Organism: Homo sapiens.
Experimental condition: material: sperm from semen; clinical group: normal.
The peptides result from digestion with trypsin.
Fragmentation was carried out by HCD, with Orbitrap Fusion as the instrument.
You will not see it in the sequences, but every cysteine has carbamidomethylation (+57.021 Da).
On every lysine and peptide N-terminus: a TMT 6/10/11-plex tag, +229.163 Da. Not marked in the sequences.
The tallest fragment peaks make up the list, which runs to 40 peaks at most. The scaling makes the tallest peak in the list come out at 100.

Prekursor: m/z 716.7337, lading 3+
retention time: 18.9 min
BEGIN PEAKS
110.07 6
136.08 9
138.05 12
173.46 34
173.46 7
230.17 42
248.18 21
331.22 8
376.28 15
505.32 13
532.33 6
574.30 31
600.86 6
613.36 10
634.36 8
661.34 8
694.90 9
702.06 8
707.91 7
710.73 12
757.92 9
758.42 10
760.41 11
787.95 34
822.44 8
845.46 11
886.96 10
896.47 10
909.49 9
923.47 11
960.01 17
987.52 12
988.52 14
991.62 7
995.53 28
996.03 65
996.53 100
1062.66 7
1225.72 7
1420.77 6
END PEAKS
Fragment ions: [(230.17, "intact tag"), (787.95, "y9++"), (574.30, "b3+"), (376.28, "y1+"), (505.32, "y2+"), (710.73, "p-H2O+++"), (923.47, "b6+"), (760.41, "b5+"), (845.46, "y10++"), (613.36, "y6++"), (886.96, "b11++"), (758.42, "b9++ 13C"), (757.92, "b9++"), (909.49, "y11++"), (694.90, "y7++"), (136.08, "Imm-Y"), (822.44, "b10++"), (661.34, "b4+"), (634.36, "y3+"), (331.22, "b1+"), (991.62, "y4+"), (1225.72, "y6+"), (1062.66, "y5+")]
Assignment: TQDSVYYAKEEK (0.99)
Mass error: +3.4 ppm
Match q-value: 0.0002
Protein match: Doublecortin domain-containing protein 2C (DCDC2C, A8MYV0)
Stretches of unproven order: none